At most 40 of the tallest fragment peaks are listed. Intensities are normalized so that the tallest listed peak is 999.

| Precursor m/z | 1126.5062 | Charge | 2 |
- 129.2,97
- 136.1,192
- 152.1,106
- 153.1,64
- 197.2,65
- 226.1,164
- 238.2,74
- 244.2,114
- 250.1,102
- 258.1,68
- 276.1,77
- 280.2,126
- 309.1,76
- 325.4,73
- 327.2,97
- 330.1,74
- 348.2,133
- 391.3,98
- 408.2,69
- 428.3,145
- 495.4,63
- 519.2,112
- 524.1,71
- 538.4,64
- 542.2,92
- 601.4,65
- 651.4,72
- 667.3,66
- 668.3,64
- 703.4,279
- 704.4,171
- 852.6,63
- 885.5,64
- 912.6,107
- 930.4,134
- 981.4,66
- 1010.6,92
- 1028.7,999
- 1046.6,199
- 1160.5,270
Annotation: nothing assigned
What it could be: no reliable match

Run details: Origin (species): Mus musculus. The experiment used Orbitrap Fusion Lumos as its mass spectrometer. Fragment tolerance: 0.5 m/z.